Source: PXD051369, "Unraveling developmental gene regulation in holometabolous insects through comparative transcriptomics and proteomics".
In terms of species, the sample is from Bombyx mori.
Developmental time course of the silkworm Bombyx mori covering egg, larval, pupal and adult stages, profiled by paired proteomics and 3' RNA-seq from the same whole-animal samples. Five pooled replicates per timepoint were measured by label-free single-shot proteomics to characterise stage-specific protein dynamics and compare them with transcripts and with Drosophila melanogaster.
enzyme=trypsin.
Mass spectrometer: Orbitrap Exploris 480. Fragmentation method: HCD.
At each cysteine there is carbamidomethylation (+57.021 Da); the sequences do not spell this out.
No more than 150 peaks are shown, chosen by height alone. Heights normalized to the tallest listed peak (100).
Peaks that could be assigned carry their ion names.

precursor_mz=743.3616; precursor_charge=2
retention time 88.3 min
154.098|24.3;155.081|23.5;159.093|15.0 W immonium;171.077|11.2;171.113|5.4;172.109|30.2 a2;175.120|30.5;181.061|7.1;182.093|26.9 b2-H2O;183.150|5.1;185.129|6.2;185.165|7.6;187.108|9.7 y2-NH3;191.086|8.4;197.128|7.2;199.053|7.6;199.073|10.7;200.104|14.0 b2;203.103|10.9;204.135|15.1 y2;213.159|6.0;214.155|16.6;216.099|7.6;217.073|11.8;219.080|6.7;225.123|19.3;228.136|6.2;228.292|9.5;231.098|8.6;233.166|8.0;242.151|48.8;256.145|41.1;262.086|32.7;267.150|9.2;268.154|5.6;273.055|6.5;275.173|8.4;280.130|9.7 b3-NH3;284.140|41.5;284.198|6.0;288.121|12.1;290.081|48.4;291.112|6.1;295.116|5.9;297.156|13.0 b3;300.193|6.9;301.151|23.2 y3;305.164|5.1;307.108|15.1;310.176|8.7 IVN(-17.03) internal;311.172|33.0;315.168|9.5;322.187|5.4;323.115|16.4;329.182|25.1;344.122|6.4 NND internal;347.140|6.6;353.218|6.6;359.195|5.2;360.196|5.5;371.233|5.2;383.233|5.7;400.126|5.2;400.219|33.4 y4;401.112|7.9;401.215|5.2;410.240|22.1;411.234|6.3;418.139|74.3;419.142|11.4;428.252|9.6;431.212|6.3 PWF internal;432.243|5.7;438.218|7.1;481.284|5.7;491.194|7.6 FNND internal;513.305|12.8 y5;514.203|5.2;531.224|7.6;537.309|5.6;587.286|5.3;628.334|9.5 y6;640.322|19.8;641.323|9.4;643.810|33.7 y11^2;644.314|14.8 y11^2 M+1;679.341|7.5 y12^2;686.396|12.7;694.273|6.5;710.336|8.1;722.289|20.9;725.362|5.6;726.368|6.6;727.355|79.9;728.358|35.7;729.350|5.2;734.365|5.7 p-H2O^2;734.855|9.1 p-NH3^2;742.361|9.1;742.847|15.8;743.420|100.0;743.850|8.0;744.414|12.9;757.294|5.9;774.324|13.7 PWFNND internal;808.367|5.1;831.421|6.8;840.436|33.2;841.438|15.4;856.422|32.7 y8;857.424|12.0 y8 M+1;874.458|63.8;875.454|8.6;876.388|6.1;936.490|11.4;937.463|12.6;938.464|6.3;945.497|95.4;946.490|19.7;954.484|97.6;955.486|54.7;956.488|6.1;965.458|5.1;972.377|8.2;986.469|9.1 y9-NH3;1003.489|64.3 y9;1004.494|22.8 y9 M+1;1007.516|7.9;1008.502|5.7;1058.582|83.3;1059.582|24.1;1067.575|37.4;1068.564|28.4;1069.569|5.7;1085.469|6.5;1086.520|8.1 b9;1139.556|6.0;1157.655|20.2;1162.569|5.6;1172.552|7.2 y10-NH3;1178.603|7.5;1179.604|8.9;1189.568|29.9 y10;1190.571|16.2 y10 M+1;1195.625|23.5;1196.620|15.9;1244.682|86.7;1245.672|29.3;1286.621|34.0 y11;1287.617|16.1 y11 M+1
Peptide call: QAPWFNNDIVN(-17.03)GK
Posterior probability: 75%
Runners-up: another sequence or form, probability 25%